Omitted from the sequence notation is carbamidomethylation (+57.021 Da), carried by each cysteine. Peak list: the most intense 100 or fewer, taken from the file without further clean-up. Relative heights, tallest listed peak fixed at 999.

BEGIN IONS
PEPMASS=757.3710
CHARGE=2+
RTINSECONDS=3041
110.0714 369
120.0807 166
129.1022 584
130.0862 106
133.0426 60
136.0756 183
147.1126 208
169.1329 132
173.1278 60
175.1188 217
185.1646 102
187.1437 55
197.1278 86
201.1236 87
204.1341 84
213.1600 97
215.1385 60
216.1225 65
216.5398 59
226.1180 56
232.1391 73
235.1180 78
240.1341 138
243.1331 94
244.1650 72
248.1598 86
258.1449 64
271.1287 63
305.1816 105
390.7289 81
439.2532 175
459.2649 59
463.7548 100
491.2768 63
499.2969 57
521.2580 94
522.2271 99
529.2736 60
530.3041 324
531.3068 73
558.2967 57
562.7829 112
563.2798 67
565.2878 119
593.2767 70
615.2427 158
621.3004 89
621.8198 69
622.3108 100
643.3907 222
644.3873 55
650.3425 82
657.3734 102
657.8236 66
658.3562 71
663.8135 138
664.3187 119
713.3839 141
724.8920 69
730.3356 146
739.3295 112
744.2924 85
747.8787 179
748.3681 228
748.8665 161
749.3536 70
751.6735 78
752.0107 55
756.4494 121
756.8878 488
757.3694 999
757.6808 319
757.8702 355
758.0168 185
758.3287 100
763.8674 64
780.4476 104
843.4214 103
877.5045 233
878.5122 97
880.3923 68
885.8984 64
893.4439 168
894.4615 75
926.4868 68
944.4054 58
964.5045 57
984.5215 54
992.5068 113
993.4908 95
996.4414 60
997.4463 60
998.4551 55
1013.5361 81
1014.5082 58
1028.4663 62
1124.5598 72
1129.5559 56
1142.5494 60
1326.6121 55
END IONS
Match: [Acetyl]-DLNHVCVISETGK
How sure: 0.75
Alternative assignments: something unlisted (0.25)
Neutral mass: 1512.727 Da
Peak identities: 110.07 = imm(H), 129.10 = y1-H2O, 130.09 = y1-NH3, 133.04 = imm(C(cam)), 147.11 = y1, 204.13 = y2, 243.13 = a2, 271.13 = b2, 305.18 = y3, 521.26 = y5, 522.23 = b4, 565.29 = y10++, 621.30 = b5, 622.31 = y11++, 748.37 = precursor-H2O++, 748.87 = precursor-H2O++ isotope, 757.37 = precursor++, 757.87 = precursor++ isotope, 880.39 = b7, 893.44 = y8, 992.51 = y9, 993.49 = b8, 1129.56 = y10

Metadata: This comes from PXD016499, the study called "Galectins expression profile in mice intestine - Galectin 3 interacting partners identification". Sample origin: Mus musculus. Experimental condition: strain: C57BL/6; material: jejunum enterocytes. The peptides come from proteins digested with trypsin. Fragmentation used: HCD.